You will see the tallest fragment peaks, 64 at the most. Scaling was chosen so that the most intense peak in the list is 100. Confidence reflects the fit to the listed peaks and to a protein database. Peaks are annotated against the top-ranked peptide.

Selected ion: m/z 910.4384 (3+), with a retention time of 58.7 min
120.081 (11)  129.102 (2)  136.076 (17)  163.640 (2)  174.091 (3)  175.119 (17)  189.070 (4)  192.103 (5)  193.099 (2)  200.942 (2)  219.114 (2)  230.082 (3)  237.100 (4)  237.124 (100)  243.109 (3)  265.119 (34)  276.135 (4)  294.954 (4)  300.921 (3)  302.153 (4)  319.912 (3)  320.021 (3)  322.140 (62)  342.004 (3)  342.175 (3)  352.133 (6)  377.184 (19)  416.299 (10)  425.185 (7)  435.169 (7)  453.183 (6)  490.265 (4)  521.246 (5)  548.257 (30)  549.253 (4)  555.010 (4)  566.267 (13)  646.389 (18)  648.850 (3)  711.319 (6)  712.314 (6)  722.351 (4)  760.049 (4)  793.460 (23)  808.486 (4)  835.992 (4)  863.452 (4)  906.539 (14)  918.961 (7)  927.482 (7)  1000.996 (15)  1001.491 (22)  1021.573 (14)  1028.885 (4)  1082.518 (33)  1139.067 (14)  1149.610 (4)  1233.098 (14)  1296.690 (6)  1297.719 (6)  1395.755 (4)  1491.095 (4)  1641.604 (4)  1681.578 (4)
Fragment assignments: 175.119: y1; 416.299: y3; 646.389: y5; 793.460: y6; 906.539: y7; 1021.573: y8; 1149.610: y9; 1296.690: y10; 648.850: y10(2+); 1395.755: y11; 863.452: y14(2+); 927.482: y15(2+); 1000.996: y16(2+); 1082.518: y17(2+); 1139.067: y18(2+); 1233.098: y20(2+); 265.119: b2; 322.140: b3; 453.183: b4; 566.267: b5; 918.961: y15-NH3(2+); 435.169: b4-H2O; 548.257: b5-H2O; 711.319: b6-H2O; 237.124: a2; 425.185: a4; 189.070: internal GM; 243.109: internal QN; 276.135: internal FQ; 302.153: internal GML; 352.133: internal YGM; 120.081: imm(F); 136.076: imm(Y); 1001.491: y16(2+) M+1
Rank 1: TYGMLYM[Oxidation]QNSEVFQDLFTELKR
Match probability: 0.99
Elemental formula: C122H185N29O38S2
Theoretical neutral mass: 2728.2877 Da
Share of listed intensity explained: 81%
Backbone bonds with an ion: 16 of 21
Protein: Glypican-6 (GPC6, Q9Y625)
Measured neutral mass: 2728.293 Da

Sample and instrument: The sample was obtained from Homo sapiens. Protein digestion was performed with trypsin. The fragmentation method was HCD.